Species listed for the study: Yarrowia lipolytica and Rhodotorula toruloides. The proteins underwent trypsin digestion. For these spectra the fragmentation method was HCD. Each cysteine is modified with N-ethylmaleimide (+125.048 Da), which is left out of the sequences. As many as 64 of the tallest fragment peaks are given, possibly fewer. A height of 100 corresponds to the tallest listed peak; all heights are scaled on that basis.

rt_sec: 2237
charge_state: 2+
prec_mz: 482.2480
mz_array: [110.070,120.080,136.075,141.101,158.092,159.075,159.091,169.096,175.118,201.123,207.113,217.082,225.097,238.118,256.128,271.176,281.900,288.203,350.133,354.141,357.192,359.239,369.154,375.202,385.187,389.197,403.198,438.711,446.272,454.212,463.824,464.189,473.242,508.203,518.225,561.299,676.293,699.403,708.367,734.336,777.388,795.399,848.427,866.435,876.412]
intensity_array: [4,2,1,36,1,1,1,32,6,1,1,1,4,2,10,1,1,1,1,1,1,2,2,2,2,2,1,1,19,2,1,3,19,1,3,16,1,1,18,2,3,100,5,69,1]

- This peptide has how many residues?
  9 residues in total.

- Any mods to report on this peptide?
  None to report.

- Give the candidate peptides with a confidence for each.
  1. PASFDSAIR | 99%

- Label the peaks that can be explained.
  - y1, 175.118
- y2, 288.203
- y3, 359.239
- y4, 446.272
- y5, 561.299
- y6, 708.367
- y7, 795.399
- y8, 866.435
- b2, 169.096
- b3, 256.128
- b4, 403.198
- b5, 518.225
- b7, 676.293
- y1-NH3, 158.092
- y2-NH3, 271.176
- y7-H2O, 777.388
- y7-H2O²⁺, 389.197
- y8-H2O, 848.427
- b3-H2O, 238.118
- b4-H2O, 385.187
- a2, 141.101
- a4, 375.202
- prec-H2O²⁺, 473.242
- int(AS), 159.075
- int(SFD), 350.133
- immonium F, 120.080

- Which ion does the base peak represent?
  The ion y7 gives the peak at m/z 795.399; it corresponds to the last 7 residues (SFDSAIR), charge 1+.

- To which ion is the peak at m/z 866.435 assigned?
  m/z 866.435 is identified as y8, representing the last 8 residues (ASFDSAIR), charge 1+.

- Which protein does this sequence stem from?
  Midasin (RHTO0S_05e02542g, A0A061AT78, Rhodotorula toruloides), residues 1298 to 1306; number of other genes with the same peptide: 2.